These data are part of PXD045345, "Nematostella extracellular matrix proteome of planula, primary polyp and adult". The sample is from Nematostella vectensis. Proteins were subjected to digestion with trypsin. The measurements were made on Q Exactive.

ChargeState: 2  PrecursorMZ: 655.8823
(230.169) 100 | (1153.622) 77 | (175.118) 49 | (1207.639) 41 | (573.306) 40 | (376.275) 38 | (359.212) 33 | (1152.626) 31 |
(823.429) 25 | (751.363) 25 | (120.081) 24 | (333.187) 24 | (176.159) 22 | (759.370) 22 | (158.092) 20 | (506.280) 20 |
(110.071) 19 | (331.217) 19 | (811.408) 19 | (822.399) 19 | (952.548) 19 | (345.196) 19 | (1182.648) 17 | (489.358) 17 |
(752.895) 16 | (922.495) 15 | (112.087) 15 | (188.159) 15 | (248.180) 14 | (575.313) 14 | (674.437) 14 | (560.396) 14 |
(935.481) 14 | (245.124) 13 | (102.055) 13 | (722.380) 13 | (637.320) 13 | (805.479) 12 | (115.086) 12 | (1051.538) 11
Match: (tmt)-EFMNALK(tmt) (prob. 99%)
Molecular formula: C54[13C]8H101N11[15N]2O15S | Organism: Nematostella vectensis
Annotated peaks: y1 = 376.275 | y2 = 489.358 | y3 = 560.396 | y4 = 674.437 | y5 = 805.479 | y6 = 952.548 | b1 = 359.212 | b2 = 506.280 | b3 = 637.320 | b4 = 751.363 | b5 = 822.399 | b6 = 935.481 | a1 = 331.217 | immonium E = 102.055 | immonium F = 120.081 | intact tag = 230.169